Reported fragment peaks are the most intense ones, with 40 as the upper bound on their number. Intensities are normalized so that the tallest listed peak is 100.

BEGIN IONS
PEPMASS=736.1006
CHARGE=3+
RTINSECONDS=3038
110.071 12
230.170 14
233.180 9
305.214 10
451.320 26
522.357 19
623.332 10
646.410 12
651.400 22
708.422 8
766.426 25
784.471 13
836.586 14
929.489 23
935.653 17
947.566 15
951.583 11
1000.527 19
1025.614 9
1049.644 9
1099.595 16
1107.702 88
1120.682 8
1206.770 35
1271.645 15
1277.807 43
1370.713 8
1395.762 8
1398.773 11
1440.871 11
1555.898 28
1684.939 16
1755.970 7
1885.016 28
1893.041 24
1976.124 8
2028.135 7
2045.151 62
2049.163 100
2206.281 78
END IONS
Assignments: 451.320 -> y1 +K(+304.21); 522.357 -> y2 +A; 651.400 -> y3 +E; 766.426 -> y4 +D; 929.489 -> y5 +Y; 1000.527 -> y6 +A; 1099.595 -> y7 +V; 1271.645 -> y9 +GD; 1370.713 -> y10 +V; 836.586 -> b2 +(+304.21)-K(+304.21)V; 935.653 -> b3 +V; 1107.702 -> b5 +GD; 1206.770 -> b6 +V; 1277.807 -> b7 +A; 1440.871 -> b8 +Y; 1555.898 -> b9 +D; 1684.939 -> b10 +E; 1755.970 -> b11 +A; 2206.281 -> prec; 305.214 -> tag ion
Match: (+304.21)-K(+304.21)VVGDVAYDEAK(+304.21)
Confidence: 0.99
Modifications: a TMTpro tag on the N-terminus, a TMTpro tag on K1 and a TMTpro tag on K12
Chemical formula: C81[13C]21H167N17[15N]6O29
Bond coverage: 9 of 11
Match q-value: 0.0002
Protein: C-1-tetrahydrofolate synthase, cytoplasmic (Mthfd1, P27653)

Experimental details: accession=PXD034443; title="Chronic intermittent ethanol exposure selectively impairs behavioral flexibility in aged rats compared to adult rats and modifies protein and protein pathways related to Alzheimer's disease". Sample source (organism): Rattus norvegicus. Recorded for this sample: material: hippocampus; time: aged (70 weeks old at start); tmt mix: ethanol gavage and water gavage rats; fraction: 4. enzyme=trypsin. Instrument used: Q Exactive HF.